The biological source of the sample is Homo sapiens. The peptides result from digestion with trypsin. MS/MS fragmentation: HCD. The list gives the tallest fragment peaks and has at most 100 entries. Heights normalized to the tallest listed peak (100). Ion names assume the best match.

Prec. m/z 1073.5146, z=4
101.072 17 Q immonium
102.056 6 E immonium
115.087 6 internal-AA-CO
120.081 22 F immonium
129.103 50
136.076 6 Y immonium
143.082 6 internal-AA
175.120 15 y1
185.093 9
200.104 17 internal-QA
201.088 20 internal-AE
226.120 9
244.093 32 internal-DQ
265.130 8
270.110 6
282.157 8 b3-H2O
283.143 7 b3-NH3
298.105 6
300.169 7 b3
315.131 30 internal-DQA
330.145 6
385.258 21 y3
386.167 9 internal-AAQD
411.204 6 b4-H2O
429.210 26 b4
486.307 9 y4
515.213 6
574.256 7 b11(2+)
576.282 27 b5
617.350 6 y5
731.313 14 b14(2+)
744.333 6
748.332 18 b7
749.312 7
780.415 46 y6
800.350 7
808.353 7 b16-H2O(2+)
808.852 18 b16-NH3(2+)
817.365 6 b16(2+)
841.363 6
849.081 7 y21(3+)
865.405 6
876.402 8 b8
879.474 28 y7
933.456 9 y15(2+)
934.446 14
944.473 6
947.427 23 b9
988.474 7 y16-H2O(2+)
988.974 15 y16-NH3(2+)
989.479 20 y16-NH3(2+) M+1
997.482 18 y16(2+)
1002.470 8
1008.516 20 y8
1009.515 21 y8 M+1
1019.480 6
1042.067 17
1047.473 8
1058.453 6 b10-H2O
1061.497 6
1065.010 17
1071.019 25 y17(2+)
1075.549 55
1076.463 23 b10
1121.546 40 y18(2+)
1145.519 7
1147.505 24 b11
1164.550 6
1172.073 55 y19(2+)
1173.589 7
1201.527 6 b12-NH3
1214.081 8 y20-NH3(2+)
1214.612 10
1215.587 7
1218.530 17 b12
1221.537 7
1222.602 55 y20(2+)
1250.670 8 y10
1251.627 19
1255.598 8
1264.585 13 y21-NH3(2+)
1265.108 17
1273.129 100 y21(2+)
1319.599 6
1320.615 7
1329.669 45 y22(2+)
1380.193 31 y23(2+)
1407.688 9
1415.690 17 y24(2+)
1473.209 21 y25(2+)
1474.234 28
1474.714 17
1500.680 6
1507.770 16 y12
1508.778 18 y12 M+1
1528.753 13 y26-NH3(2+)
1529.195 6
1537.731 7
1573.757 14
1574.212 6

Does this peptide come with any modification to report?
No, there is none to report.

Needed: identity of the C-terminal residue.
Residue: arginine (R).

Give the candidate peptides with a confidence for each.
GNKEFGDQAEAAQDATLTTTTFQNEDEKNKEVYMTPLR
ID confidence: 0.99

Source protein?
Condensin complex subunit 3 (NCAPG, Q9BPX3), residues 897 to 934.

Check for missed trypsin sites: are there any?
3 missed, following K3, K28 and K30.

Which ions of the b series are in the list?
b3, b4, b5, b7, b8, b9, b10, b11, b12, b14 and b16.